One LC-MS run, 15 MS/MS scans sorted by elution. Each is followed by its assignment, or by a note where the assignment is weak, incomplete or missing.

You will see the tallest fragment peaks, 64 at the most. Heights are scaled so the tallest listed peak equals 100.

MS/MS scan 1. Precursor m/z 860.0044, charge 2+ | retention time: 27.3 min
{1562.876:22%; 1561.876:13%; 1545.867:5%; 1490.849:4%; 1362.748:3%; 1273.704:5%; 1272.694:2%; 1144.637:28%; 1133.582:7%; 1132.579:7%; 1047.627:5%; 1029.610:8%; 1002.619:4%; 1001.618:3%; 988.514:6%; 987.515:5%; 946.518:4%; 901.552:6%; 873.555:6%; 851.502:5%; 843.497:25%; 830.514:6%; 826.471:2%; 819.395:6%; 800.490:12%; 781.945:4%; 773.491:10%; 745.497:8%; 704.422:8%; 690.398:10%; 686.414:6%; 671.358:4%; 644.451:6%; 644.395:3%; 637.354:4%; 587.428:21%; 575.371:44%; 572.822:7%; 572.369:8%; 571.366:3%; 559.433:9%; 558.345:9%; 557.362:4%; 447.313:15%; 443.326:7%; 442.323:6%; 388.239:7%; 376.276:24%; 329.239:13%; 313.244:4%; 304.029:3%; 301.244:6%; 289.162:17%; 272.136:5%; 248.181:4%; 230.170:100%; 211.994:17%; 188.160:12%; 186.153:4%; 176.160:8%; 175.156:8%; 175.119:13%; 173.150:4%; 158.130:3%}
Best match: [TMT6plex]-K[TMT6plex]GEGAQN[Deamidated]QAK[TMT6plex]
Certainty: high
Alternative assignments: nothing close
Mass error: +0.6 ppm; Share of listed intensity explained: 53%; Bonds covered: 9 of 9
Annotated peaks:
376.276 y1
447.313 y2
575.371 y3
690.398 y4
946.518 y7
1132.579 y9
587.428 b1
644.451 b2
773.491 b3
830.514 b4
901.552 b5
1029.610 b6
1144.637 b7
572.822 b7^2
1272.694 b8
557.362 y3-18
558.345 y3-17
559.433 a1
745.497 a3
873.555 a5
1001.618 a6
230.170 cleaved tag
1133.582 y9 13C

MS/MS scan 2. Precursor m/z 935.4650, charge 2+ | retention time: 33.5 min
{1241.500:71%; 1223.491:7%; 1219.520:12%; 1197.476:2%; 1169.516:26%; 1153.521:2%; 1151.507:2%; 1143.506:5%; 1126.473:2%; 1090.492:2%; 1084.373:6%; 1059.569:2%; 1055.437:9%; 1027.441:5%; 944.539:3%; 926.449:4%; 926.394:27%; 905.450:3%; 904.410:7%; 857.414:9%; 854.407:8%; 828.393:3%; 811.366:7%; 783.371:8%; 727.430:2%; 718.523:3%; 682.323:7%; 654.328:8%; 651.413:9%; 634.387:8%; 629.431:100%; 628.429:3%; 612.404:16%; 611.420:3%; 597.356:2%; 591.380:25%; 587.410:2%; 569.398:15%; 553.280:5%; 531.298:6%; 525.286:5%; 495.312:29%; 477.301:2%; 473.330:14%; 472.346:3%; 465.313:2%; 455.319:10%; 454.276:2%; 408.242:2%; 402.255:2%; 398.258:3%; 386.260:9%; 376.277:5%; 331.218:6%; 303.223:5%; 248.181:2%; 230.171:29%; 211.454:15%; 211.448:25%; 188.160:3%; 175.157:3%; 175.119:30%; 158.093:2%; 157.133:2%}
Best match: [TMT6plex]-TAEEEDEADPK[TMT6plex]R plus a sodium ion in place of a proton (+21.982 Da), site not determined
Certainty: fairly high
Alternative assignments: nothing close
Annotated peaks:
175.119 y1
629.431 y3
944.539 y6
1059.569 y7
331.218 b1
402.255 b2
531.298 b3
682.323 b4
811.366 b5
926.394 b6
1055.437 b7
1126.473 b8
1241.500 b9
158.093 y1-17
611.420 y3-18
612.404 y3-17
727.430 y4-17
1223.491 b9-18
303.223 a1
654.328 a4
783.371 a5
1027.441 a7
455.319 internal PK[TMT6plex]
230.171 cleaved tag

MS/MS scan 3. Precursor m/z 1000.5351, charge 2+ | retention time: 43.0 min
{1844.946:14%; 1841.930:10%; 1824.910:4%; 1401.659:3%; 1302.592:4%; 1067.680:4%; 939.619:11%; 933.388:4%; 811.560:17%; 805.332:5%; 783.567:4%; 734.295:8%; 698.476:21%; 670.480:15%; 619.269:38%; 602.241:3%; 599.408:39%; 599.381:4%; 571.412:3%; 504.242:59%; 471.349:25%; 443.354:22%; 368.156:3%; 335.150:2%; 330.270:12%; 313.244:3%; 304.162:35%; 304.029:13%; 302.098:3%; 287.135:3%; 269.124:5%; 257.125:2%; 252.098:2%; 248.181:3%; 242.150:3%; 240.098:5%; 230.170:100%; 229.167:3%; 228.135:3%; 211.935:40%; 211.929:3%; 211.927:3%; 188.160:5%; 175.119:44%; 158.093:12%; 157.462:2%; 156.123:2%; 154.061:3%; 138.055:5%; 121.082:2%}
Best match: [TMT6plex]-KIQVLQQQADDAEER
Certainty: fairly high
Alternative assignments: K[TMT6plex]IQVLQQQADDAEER, very low
Mass error: +1.0 ppm; Share of listed intensity explained: 79%; Bonds covered: 12 of 14
Annotated peaks under the best match:
175.119 y1
304.162 y2
504.242 y4
619.269 y5
734.295 y6
805.332 y7
933.388 y8
1302.592 y11
1401.659 y12
471.349 b2
599.408 b3
698.476 b4
811.560 b5
939.619 b6
1067.680 b7
158.093 y1-17
287.135 y2-17
602.241 y5-17
330.270 a1
443.354 a2
571.412 a3
670.480 a4
783.567 a5
228.135 internal QV
242.150 internal IQ
257.125 internal QQ
302.098 internal ADD
230.170 cleaved tag

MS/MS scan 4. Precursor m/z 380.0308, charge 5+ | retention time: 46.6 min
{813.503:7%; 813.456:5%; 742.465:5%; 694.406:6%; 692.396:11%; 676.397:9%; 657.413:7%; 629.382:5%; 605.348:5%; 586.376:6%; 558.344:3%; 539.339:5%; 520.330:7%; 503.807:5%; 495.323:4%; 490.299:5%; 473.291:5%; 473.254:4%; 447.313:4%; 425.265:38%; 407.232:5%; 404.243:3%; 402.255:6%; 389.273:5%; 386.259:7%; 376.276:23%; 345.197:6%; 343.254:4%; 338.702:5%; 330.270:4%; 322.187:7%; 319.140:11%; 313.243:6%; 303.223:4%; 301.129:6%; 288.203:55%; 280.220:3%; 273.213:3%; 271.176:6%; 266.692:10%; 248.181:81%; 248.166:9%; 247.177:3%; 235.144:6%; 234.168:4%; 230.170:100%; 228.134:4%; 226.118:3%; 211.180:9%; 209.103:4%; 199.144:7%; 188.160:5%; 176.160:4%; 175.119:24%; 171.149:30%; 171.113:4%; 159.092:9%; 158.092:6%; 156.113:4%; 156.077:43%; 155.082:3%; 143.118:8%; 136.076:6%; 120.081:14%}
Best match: unknown

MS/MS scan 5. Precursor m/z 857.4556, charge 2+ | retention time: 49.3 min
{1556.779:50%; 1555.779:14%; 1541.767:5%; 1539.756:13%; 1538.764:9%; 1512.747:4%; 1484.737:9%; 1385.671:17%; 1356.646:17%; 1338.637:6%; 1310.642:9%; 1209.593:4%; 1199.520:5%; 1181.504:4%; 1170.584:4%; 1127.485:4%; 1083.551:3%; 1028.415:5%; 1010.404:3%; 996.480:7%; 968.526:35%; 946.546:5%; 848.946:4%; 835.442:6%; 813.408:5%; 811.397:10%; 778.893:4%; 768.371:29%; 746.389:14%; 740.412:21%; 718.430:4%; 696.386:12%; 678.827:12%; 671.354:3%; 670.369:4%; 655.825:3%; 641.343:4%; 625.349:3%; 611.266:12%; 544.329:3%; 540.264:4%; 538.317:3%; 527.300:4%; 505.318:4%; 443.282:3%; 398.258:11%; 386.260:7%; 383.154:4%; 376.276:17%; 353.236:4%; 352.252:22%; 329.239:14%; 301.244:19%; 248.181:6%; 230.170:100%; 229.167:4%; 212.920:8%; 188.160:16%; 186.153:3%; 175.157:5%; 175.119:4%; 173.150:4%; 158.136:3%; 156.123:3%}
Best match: [TMT6plex]-VGGTSDVEVNEK[TMT6plex], carrying a sodium ion in place of a proton (+21.982 Da) at an undetermined site
Certainty: fairly high
Alternative assignments: nothing close
Annotated peaks:
376.276 y1
505.318 y2
718.430 y4
968.526 y6
1083.551 y7
1170.584 y8
1385.671 y11
329.239 b1
386.260 b2
443.282 b3
544.329 b4
746.389 b6
996.480 b8
1209.593 b10
1338.637 b11
1310.642 y10-18
655.825 y10-18^2
301.244 a1
848.946 p-17^2
230.170 cleaved tag

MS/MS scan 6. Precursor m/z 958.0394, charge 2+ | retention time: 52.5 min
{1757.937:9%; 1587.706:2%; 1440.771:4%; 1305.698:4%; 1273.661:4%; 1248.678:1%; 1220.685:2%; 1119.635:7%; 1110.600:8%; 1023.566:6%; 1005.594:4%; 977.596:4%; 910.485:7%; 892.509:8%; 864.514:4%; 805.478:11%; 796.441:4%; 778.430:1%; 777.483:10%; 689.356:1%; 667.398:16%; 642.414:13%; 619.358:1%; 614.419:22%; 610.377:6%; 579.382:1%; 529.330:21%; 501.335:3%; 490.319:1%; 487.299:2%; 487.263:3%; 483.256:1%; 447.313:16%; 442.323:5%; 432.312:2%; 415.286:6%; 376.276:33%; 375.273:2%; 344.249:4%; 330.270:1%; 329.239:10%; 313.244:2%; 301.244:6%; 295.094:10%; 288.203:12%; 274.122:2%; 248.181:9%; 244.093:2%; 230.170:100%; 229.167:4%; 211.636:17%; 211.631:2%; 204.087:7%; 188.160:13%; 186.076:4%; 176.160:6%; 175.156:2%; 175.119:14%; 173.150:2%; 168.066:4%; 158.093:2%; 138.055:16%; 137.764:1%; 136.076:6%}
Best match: K[TMT6plex]GNIYSLNEGYAK[TMT6plex]
Certainty: fairly high
Alternative assignments: nothing close
Mass error: +1.4 ppm; Share of listed intensity explained: 64%; Bonds covered: 11 of 12
Annotated peaks:
376.276 y1
447.313 y2
610.377 y3
667.398 y4
796.441 y5
910.485 y6
1023.566 y7
1110.600 y8
1273.661 y9
415.286 b2
529.330 b3
642.414 b4
805.478 b5
892.509 b6
1005.594 b7
1119.635 b8
1248.678 b9
1305.698 b10
778.430 y5-18
330.270 a1
501.335 a3
614.419 a4
777.483 a5
864.514 a6
977.596 a7
1220.685 a9
136.076 Imm-Y
230.170 cleaved tag

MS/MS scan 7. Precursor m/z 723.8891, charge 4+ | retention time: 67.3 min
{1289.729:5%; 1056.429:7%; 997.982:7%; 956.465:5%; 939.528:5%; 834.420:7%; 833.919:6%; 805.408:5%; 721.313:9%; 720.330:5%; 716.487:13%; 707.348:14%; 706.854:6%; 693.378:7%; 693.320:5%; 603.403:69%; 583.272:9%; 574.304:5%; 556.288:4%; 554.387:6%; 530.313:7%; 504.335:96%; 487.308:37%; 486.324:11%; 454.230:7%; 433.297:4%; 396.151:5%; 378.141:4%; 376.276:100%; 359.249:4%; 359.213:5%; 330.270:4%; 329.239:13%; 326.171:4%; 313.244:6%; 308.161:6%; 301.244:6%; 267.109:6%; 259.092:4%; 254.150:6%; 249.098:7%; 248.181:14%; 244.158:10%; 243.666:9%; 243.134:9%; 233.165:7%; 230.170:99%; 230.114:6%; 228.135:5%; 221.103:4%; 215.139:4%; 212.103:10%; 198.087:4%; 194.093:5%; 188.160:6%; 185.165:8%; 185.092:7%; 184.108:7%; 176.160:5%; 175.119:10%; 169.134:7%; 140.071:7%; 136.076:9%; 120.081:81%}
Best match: QTLEEHYGDK[TMT6plex]PVGMGGTFIVQK[TMT6plex]
Certainty: low
Alternative assignments: nothing close
Annotated peaks:
376.276 y1
504.335 y2
603.403 y3
716.487 y4
230.114 b2
359.249 y1-17
486.324 y2-18
487.308 y2-17
244.158 y2-17^2
212.103 b2-18
326.171 b3-17
454.230 b4-18
583.272 b5-18
720.330 b6-18
721.313 b6-17
1056.429 b9-17
706.854 b10-18^2
707.348 b10-17^2
805.408 b12-17^2
833.919 b13-17^2
956.465 b16-17^2
215.139 internal TL
228.135 internal VQ
243.134 internal LE
249.098 internal EH-18
254.150 internal PVG
259.092 internal EE
267.109 internal EH
378.141 internal EEH-18
396.151 internal EEH
530.313 internal GDK[TMT6plex]
554.387 internal K[TMT6plex]PV
693.378 internal YGDK[TMT6plex]
120.081 Imm-F
136.076 Imm-Y
230.170 cleaved tag
834.420 b13-17^2 13C

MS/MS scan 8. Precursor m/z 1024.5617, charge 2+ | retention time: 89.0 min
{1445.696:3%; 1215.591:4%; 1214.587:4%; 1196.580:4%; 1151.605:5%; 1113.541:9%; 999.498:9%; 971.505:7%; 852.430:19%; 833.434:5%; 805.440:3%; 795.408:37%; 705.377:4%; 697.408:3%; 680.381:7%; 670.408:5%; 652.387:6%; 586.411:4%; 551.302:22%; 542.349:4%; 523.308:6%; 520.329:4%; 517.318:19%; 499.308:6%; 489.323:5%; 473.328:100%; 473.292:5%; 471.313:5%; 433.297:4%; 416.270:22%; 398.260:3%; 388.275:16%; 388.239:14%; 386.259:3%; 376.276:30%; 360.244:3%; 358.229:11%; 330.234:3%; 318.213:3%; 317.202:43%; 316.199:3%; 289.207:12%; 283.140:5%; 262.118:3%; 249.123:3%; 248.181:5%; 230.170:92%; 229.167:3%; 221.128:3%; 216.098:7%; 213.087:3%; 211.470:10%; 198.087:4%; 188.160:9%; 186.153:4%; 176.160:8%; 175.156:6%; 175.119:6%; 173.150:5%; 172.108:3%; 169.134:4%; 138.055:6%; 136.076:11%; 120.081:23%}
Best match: [TMT6plex]-SVTYDGFNTFTIPK[TMT6plex]
Certainty: high
Alternative assignments: nothing close
Mass error: +2.8 ppm; Share of listed intensity explained: 72%; Bonds covered: 12 of 13; Cleavage: one end was not made by the enzyme
Annotated peaks:
376.276 y1
473.328 y2
586.411 y3
317.202 b1
416.270 b2
517.318 b3
680.381 b4
795.408 b5
852.430 b6
999.498 b7
1113.541 b8
1214.587 b9
398.260 b2-18
499.308 b3-18
1196.580 b9-18
289.207 a1
388.275 a2
489.323 a3
652.387 a4
971.505 a7
198.087 internal NT-18
216.098 internal NT
221.128 internal TF-28
249.123 internal TF
262.118 internal FN
120.081 Imm-F
136.076 Imm-Y
230.170 cleaved tag
1215.591 b9 13C

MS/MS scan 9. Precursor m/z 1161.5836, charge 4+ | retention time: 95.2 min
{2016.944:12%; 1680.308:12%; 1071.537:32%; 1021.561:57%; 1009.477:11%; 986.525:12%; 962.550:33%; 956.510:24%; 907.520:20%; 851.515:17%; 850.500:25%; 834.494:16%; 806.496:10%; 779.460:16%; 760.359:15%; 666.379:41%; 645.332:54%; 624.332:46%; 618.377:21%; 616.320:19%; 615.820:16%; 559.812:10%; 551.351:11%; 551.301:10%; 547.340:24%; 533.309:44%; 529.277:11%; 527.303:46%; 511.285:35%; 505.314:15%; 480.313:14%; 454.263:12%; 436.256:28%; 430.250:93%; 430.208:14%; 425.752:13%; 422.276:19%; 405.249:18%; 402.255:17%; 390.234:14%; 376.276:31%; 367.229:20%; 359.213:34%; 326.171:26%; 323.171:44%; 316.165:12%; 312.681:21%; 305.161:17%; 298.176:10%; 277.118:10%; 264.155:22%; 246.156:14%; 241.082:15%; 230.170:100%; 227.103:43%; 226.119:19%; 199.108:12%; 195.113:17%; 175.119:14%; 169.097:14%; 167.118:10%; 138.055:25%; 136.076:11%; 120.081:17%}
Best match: [TMT6plex]-EAPPPLQPPQPPSPTEDEK[TMT6plex]MPPYDEETQAIIDAAQEAR isolated at M+2
Certainty: fairly high
Alternative assignments: nothing close
Share of listed intensity explained: 43%; Bonds covered: 11 of 37
Annotated peaks:
175.119 y1
246.156 y2
645.332 y6
323.171 y6^2
760.359 y7
986.525 y9
2016.944 y18
1071.537 y37^4
359.213 b1
430.250 b2
527.303 b3
834.494 b6
962.550 b7
402.255 a2
806.496 a6
405.249 internal PPPL
436.256 internal PPLQ
533.309 internal PPPLQ
136.076 Imm-Y
230.170 cleaved tag

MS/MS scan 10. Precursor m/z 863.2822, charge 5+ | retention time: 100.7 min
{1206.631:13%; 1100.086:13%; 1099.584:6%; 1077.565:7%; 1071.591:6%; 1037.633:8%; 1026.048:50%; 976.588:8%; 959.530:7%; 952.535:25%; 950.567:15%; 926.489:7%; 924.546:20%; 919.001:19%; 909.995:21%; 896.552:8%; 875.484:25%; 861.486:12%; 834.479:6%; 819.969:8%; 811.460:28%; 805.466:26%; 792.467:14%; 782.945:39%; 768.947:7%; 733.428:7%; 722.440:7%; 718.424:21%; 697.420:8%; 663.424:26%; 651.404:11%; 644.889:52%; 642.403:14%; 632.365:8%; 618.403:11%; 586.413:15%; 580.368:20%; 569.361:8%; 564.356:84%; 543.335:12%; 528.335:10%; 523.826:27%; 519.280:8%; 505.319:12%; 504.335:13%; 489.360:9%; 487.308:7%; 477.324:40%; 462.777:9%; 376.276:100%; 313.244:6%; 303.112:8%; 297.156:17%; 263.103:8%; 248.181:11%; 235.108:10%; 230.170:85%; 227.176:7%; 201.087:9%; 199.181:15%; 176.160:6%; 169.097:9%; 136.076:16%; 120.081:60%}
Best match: [TMT6plex]-GTMLGK[TMT6plex]IEFEGQSVDFVDPNK[TMT6plex]QNLIAEVSTK[TMT6plex] isolated at M+1
Certainty: high
Alternative assignments: nothing close
Share of listed intensity explained: 72%; Bonds covered: 19 of 30
Annotated peaks:
376.276 y1
477.324 y2
564.356 y3
663.424 y4
792.467 y5
976.588 y7
950.567 y13^2
519.280 b3
632.365 b4
523.826 b6^2
580.368 b7^2
644.889 b8^2
718.424 b9^2
782.945 b10^2
811.460 b11^2
875.484 b12^2
919.001 b13^2
1026.048 b15^2
1099.584 b16^2
1206.631 b18^2
909.995 b13-18^2
199.181 internal LI-28
201.087 internal AE
227.176 internal LI
235.108 internal DF-28
263.103 internal DF
569.361 internal PNK[TMT6plex]
697.420 internal PNK[TMT6plex]Q
924.546 internal PNK[TMT6plex]QNL
120.081 Imm-F
230.170 cleaved tag
1100.086 b16^2 13C

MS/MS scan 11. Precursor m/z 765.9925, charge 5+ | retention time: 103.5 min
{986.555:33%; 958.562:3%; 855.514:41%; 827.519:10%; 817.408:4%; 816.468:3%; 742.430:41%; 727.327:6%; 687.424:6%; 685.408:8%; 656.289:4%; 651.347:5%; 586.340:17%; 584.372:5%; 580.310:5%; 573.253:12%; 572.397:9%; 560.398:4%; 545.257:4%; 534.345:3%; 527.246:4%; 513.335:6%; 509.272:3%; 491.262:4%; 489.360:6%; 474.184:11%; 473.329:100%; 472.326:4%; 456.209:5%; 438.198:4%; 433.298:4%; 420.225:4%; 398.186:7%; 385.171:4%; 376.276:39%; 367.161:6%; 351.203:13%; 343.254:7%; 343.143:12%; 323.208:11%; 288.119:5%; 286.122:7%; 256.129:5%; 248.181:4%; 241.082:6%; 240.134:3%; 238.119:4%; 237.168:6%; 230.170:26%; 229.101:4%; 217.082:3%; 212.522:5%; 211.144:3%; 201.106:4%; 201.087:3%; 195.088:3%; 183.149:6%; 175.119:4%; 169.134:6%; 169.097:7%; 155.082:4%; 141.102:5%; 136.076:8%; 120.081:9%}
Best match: [TMT6plex]-IQDVGLMPMGGMVP[Oxidation]GPVSAAAPASEAAEEEDVPK[TMT6plex] isolated at M+1
Certainty: low
Alternative assignments: [TMT6plex]-IQDVGLMPMGGM[Oxidation]VPGPVSAAAPASEAAEEEDVPK[TMT6plex] isolated at M+1, very low; [TMT6plex]-IQDVGLMPM[Oxidation]GGMVPGPVSAAAPASEAAEEEDVPK[TMT6plex] isolated at M+1, very low
Annotated peaks under the best match:
376.276 y1
473.329 y2
237.168 y2^2
572.397 y3
687.424 y4
816.468 y5
343.254 b1
586.340 b3
685.408 b4
742.430 b5
855.514 b6
986.555 b7
827.519 a6
958.562 a7
141.102 internal AP-28
155.082 internal GP
169.097 internal AP
201.087 internal EA
201.106 internal MP-28
217.082 internal SE
229.101 internal MP
238.119 internal PAS-18
240.134 internal AAP
256.129 internal PAS
286.122 internal PMG
288.119 internal ASE
343.143 internal PMGG
385.171 internal PASE
456.209 internal PASEA
474.184 internal PMGGM
527.246 internal PASEAA
573.253 internal PMGGMV
230.170 cleaved tag

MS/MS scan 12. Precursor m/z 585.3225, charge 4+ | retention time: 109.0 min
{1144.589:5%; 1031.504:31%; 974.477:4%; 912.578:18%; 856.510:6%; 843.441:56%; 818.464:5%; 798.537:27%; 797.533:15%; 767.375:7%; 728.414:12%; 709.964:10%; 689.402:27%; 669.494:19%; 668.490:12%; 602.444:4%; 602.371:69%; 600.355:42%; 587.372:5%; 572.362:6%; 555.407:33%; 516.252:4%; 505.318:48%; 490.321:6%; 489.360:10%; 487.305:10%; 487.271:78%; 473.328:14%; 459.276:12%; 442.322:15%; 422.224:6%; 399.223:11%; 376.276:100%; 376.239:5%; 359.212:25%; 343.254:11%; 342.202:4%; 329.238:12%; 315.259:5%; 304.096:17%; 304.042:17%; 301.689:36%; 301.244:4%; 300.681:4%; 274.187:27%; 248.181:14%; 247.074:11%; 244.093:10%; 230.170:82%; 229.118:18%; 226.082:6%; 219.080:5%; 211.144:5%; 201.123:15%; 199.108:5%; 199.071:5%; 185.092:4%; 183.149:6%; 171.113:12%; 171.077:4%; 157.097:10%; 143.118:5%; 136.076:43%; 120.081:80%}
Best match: [TMT6plex]-EQLQDM[Oxidation]GLIDLFSPEK[TMT6plex] isolated at M+1
Certainty: fairly high
Alternative assignments: nothing close
Share of listed intensity explained: 63%; Bonds covered: 9 of 15
Annotated peaks:
376.276 y1
505.318 y2
602.371 y3
301.689 y3^2
689.402 y4
359.212 b1
487.271 b2
600.355 b3
728.414 b4
843.441 b5
487.305 y2-18
818.464 y5-18
459.276 a2
572.362 a3
143.118 internal GL-28
157.097 internal SP-28
171.113 internal GL
185.092 internal SP
201.123 internal ID-28
229.118 internal ID
244.093 internal QD
342.202 internal LID
399.223 internal GLID
120.081 Imm-F
230.170 cleaved tag

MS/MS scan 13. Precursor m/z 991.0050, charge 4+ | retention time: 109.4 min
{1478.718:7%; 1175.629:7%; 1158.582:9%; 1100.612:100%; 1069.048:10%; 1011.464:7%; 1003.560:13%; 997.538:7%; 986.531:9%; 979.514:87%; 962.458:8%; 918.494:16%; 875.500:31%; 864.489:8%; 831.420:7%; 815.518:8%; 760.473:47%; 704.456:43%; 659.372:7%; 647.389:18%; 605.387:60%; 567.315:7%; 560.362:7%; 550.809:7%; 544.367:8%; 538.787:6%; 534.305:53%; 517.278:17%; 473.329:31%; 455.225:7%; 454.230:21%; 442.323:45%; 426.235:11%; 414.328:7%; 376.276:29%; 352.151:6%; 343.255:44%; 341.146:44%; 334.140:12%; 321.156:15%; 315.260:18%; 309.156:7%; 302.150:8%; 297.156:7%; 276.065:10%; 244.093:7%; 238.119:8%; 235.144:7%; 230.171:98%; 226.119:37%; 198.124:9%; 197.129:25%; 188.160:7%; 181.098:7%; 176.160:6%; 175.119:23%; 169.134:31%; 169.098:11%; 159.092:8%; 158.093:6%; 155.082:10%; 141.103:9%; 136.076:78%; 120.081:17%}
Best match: [TMT6plex]-LVYVC[Carbamidomethyl]DPVMGDK[TMT6plex]WN[Deamidated]GEGSMYVPQDLLPVYR isolated at M+1
Certainty: low
Alternative assignments: [TMT6plex]-LVYVC[Carbamidomethyl]DPVMGDK[TMT6plex]WNGEGSMYVPQDLLPVYR isolated at M+2, very low
Annotated peaks under the best match:
175.119 y1
534.305 y4
647.389 y5
760.473 y6
875.500 y7
1003.560 y8
1100.612 y9
550.809 y9^2
343.255 b1
442.323 b2
605.387 b3
704.456 b4
864.489 b5
979.514 b6
1175.629 b8
1478.718 b11
918.494 b12^2
1069.048 b14^2
158.093 y1-17
321.156 y2-17
517.278 y4-17
986.531 y8-17
315.260 a1
414.328 a2
169.134 internal PV-28
197.129 internal PV
198.124 internal PQ-28
226.119 internal PQ
244.093 internal QD
276.065 internal C[Carbamidomethyl]D
341.146 internal PQD
454.230 internal PQDL
567.315 internal PQDLL
659.372 internal DK[TMT6plex]W
136.076 Imm-Y
159.092 Imm-W
230.171 cleaved tag

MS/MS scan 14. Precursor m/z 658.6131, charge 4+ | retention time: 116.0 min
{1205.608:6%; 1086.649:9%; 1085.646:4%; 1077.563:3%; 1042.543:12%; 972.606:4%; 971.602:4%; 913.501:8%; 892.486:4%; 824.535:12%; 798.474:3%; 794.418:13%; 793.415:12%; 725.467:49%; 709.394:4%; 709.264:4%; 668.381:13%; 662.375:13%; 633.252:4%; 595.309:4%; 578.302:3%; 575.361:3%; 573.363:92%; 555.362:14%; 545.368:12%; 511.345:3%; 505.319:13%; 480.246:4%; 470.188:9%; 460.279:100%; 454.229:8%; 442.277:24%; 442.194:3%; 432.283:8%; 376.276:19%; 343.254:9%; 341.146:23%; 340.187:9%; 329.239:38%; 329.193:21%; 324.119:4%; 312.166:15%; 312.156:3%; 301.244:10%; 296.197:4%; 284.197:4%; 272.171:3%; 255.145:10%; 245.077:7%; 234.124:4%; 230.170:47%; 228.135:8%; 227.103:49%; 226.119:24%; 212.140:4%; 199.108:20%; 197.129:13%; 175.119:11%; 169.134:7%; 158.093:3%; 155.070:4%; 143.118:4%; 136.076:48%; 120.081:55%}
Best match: [TMT6plex]-VMIPQDEYPEINFVGLLIGPR isolated at M+2
Certainty: high
Alternative assignments: nothing close
Share of listed intensity explained: 82%; Bonds covered: 16 of 20
Annotated peaks:
175.119 y1
272.171 y2
329.193 y3
442.277 y4
555.362 y5
725.467 y7
824.535 y8
971.602 y9
1085.646 y10
329.239 b1
460.279 b2
573.363 b3
798.474 b5
913.501 b6
1042.543 b7
1205.608 b8
158.093 y1-17
255.145 y2-17
312.166 y3-17
301.244 a1
432.283 a2
545.368 a3
199.108 internal PE-28
226.119 internal PQ
227.103 internal PE
228.135 internal IN
245.077 internal DE
284.197 internal GLL
340.187 internal PEI
341.146 internal PQD
454.229 internal IPQD
470.188 internal PQDE
633.252 internal PQDEY
120.081 Imm-F
136.076 Imm-Y
230.170 cleaved tag
972.606 y9 13C
1086.649 y10 13C

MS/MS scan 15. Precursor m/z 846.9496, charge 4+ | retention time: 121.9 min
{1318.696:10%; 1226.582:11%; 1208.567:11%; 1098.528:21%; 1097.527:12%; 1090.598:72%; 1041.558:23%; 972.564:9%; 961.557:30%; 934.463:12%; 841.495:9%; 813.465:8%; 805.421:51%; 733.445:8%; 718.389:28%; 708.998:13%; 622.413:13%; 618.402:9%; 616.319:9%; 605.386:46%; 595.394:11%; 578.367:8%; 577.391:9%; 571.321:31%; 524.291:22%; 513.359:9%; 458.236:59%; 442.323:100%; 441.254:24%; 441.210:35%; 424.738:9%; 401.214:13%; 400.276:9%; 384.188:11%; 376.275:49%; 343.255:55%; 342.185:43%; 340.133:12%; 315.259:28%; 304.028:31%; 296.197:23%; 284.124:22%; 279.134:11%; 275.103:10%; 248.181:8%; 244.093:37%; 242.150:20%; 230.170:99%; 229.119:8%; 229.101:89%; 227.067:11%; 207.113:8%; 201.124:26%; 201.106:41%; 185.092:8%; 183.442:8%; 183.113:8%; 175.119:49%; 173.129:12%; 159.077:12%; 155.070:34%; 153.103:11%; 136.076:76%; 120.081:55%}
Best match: [TMT6plex]-IVYQDIEPMIVTVQDALQYESFIGPER isolated at M+2
Certainty: fairly high
Alternative assignments: nothing close
Share of listed intensity explained: 75%; Bonds covered: 15 of 26
Annotated peaks:
175.119 y1
401.214 y3
458.236 y4
571.321 y5
718.389 y6
805.421 y7
934.463 y8
1097.527 y9
343.255 b1
442.323 b2
605.386 b3
733.445 b4
961.557 b6
1090.598 b7
1318.696 b9
384.188 y3-17
441.210 y4-17
1208.567 y10-17
315.259 a1
577.391 a3
173.129 internal VT-28
183.113 internal VT-18
201.106 internal PM-28
201.124 internal VT
229.101 internal PM
229.119 internal DI
242.150 internal LQ
244.093 internal QD
284.124 internal GPE
342.185 internal PMI
441.254 internal PMIV
120.081 Imm-F
136.076 Imm-Y
230.170 cleaved tag
1098.528 y9 13C

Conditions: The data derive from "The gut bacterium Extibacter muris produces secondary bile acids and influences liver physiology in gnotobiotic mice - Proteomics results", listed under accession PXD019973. The material is from Mus musculus. The sample: material: liver. Cleaved with trypsin. Source instrument: Q Exactive HF.